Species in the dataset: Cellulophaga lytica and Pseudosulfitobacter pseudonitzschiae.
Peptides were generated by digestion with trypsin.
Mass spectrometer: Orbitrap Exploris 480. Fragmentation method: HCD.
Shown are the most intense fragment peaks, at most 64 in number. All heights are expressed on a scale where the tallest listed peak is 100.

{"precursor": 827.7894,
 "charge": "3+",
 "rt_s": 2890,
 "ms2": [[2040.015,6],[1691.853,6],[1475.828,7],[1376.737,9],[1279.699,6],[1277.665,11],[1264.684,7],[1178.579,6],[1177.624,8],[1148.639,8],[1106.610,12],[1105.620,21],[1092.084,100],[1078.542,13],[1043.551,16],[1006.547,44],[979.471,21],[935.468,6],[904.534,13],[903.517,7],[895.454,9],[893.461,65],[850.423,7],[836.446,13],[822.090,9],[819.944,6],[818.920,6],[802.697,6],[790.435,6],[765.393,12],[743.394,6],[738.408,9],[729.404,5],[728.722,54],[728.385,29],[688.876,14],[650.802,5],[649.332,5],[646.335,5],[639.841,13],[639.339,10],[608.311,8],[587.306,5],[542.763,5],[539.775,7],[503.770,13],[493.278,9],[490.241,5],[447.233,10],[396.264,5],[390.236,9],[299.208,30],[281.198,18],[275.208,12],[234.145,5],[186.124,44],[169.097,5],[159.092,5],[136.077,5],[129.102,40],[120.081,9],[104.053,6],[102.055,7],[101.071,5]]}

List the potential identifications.
#1 GKIPPQAVDLEEVVIGAMMIDKK, probability 99%

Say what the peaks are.
mz,ion
275.21,y2
390.24,y3
765.39,y6
836.45,y7
893.46,y8
447.23,y8(2+)
1006.55,y9
503.77,y9(2+)
1105.62,y10
1043.55,y19(2+)
1092.08,y20(2+)
728.39,y20(3+)
186.12,b2
299.21,b3
396.26,b4
1148.64,b11
1277.67,b12
639.34,b12(2+)
1376.74,b13
688.88,b13(2+)
1475.83,b14
738.41,b14(2+)
129.10,y1-H2O
169.10,b2-NH3
281.20,b3-H2O
729.40,b14-H2O(2+)
493.28,internal PPQAV
101.07,imm Q
102.06,imm E
104.05,imm M
639.84,b12(2+) iso1
728.72,y20(3+) iso1